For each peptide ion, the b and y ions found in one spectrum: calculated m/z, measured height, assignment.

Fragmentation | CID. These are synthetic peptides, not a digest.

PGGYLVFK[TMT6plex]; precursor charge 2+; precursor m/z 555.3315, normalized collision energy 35
212.103|5 b3;375.166|20 b4;376.276|30 y1;488.250|38 b5;523.344|100 y2;587.319|39 b6
622.413|54 y3;734.387|8 b7;735.497|29 y4;898.560|2 y5;955.581|3 y6;1012.603|1 y7

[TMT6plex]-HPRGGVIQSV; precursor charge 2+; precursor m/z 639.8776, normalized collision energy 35
205.118|1 y2;333.177|1 y3;367.229|38 b1;367.717|5 b5²⁺;417.251|8 b6²⁺;473.793|20 b7²⁺
537.822|67 b8²⁺;545.329|1 y5;581.338|54 b9²⁺;620.383|5 b3;734.426|1 b5;815.473|3 y8
833.494|8 b6;912.526|100 y9;946.578|17 b7;1074.637|7 b8

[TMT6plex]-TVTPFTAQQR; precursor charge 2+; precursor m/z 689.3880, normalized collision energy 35
303.178|15 y2;331.218|27 b1;430.286|7 b2;431.236|10 y3;474.749|4 y8²⁺;502.273|10 y4
531.334|67 b3;603.321|2 y5;628.387|2 b4;750.389|2 y6;775.455|4 b5;847.442|100 y7
876.503|33 b6;947.540|54 b7;948.490|12 y8;1047.558|70 y9;1075.599|23 b8;1203.657|23 b9

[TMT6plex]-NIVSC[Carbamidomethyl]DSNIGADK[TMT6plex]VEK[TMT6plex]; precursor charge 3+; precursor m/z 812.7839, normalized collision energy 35
344.213|21 b1;376.276|19 y1;457.297|28 b2;481.326|100 y4²⁺;505.318|15 y2;538.839|9 y5²⁺
556.366|31 b3;574.358|5 y6²⁺;602.869|28 y7²⁺;604.387|15 y3;643.398|9 b4;659.411|13 y8²⁺
716.432|4 y9²⁺;759.948|78 y10²⁺;803.428|6 b5;817.462|2 y11²⁺;897.477|13 y12²⁺;916.982|30 b13²⁺
918.455|50 b6;940.993|31 y13²⁺;961.645|10 y4;966.517|13 b14²⁺;990.527|28 y14²⁺;1005.487|4 b7
1031.038|18 b15²⁺;1047.069|24 y15²⁺;1076.672|7 y5;1119.530|14 b8;1147.709|4 y6;1204.730|19 y7
1232.614|10 b9;1289.636|4 b10;1317.814|1 y8;1360.673|4 b11;1475.700|30 b12;1518.889|2 y10